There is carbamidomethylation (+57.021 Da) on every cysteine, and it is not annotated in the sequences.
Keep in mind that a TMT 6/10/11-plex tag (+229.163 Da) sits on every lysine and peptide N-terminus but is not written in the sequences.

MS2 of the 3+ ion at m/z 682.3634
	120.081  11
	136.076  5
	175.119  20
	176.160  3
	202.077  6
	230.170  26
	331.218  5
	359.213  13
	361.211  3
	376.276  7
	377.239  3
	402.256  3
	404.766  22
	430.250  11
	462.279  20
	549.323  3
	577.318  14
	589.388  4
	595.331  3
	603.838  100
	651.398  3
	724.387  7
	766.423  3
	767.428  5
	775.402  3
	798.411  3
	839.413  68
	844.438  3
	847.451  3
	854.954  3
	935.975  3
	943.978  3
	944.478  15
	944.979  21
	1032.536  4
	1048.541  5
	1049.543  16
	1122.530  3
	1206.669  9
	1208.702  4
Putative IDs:
  EAFFDPADDKLYR, 99%
Modifications: only the fixed ones | Molecular formula: C89[13C]8H143N19[15N]2O27 | Monoisotopic mass: 2044.0671 Da | Precursor error: +0.6 ppm | Intensity explained: 73% | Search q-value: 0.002
Marked peaks: [(120.081, "Imm-F"), (136.076, "Imm-Y"), (175.119, "y1"), (230.170, "whole tag"), (331.218, "a1"), (359.213, "b1"), (402.256, "a2"), (404.766, "y4^2+"), (430.250, "b2"), (462.279, "y5^2+"), (549.323, "a3"), (577.318, "b3"), (603.838, "y8^2+"), (724.387, "b4"), (839.413, "b5"), (1122.530, "b8"), (1206.669, "y8")]

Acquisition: The material is from Chryseobacterium sp. P567. Cleaved with trypsin. Acquired on Orbitrap Exploris 480 with HCD.